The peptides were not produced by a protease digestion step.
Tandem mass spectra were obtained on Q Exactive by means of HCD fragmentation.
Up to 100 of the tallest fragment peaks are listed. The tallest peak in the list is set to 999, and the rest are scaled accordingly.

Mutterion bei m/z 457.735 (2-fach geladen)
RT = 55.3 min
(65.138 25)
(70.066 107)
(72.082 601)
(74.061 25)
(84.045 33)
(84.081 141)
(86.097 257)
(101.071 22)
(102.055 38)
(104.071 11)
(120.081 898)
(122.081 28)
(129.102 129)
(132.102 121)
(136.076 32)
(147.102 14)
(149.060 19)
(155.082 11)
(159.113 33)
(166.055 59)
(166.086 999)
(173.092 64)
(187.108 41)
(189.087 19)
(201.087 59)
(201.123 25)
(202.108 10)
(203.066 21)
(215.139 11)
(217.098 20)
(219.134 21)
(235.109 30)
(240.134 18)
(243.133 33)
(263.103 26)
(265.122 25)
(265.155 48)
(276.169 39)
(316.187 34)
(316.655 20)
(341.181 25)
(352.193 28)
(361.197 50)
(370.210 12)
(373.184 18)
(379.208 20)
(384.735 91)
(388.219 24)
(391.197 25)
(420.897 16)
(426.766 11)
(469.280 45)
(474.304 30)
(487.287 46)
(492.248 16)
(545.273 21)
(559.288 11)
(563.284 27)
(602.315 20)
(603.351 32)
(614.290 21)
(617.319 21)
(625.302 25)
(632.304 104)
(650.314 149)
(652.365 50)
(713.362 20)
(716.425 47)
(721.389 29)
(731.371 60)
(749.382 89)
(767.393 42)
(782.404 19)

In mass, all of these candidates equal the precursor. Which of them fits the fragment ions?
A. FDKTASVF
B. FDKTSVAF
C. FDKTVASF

Answer: A
b and y ions with a match: 10 for A, 7 for B and 7 for C.

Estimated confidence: almost certain
Fragment ions:
- immonium V, 72.082
- immonium T, 74.061
- immonium K-NH3, 84.081
- immonium F, 120.081
- TA-H2O internal, 155.082
- SV-CO internal, 159.113
- y1, 166.086
- TA internal, 173.092
- SV internal, 187.108
- a2, 235.109
- b2, 263.103
- y2, 265.155
- b6-H2O++, 316.655
- b3-H2O, 373.184
- KTAS internal, 388.219
- b3, 391.197
- b4, 492.248
- b5-H2O, 545.273
- b5, 563.284
- b6-H2O, 632.304
- b6, 650.314
- y6, 652.365
- a7, 721.389
- b7-H2O, 731.371
- b7, 749.382
- y7, 767.393